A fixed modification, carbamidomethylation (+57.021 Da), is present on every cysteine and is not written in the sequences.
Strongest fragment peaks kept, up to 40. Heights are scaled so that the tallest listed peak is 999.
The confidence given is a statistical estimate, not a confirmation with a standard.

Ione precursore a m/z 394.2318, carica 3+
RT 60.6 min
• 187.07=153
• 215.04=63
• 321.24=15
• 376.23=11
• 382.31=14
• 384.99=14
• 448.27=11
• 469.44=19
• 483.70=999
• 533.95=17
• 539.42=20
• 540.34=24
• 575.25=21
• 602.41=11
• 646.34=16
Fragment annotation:
| m/z | ion |
|---|---|
| 483.70 | y_8 2+ |
| 540.34 | y_9 2+ +I |
| 215.04 | b_2 +TI |
| 187.07 | a_2 |
ID: TIAQAFLDK[+8.0142]R[+10.0083] 0.90
Mods: a heavy SILAC label on K9 and a heavy SILAC label on R10; Calculated mass: 1179.6731 Da; Bond coverage: 2 of 9; From protein: S-ribosylhomocysteine lyase (luxS, A6QIX8); Measured neutral mass: 1179.674 Da; Residues whose order the peaks leave open: A3-R10

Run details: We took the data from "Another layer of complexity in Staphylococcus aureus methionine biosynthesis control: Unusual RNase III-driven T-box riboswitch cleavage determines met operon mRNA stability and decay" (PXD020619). Source organism: Staphylococcus aureus subsp. aureus str. Newman. The proteins underwent trypsin digestion. Fragmentation | CID. Low-resolution MS/MS; allow 0.5 m/z on fragment masses.